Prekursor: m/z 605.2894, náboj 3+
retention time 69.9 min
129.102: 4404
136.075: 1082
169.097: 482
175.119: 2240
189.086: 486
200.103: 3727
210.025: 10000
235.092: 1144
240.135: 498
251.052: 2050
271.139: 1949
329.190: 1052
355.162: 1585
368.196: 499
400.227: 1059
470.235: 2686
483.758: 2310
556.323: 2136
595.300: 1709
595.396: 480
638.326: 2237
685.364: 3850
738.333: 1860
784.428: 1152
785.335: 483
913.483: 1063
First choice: AQAQAPAPAADTATVQSTD
Chance of being right: 0.90
Mods: none
Theoretical neutral mass: 1812.8490 Da
Backbone bonds with an ion: 5 of 18
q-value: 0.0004
Precursor neutral mass: 1812.846 Da
Order taken from the database: A1-Q2, Q4-A5, P6-A7, P8-S17, T18-D19
Peak labels: b_2 = 200.10; b_5 = 470.24; b_7 = 638.33; b_3 = 271.14; internal PAAD = 355.16; y_2 = 235.09; internal APA = 240.14

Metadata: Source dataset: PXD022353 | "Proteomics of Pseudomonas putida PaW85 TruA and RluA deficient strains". The sample comes from Pseudomonas putida KT2440. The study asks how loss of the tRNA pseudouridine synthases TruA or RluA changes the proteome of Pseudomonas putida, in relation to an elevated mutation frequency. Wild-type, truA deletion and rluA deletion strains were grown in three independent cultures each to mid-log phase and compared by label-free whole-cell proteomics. Experimental condition: strain: PaW85 (KT2440 isogenic); material: whole cells; genotype: truA deletion; medium: M9 glucose + casamino acids; time: mid-log phase. The protein sample was treated with trypsin for digestion. MS used: LTQ Orbitrap XL.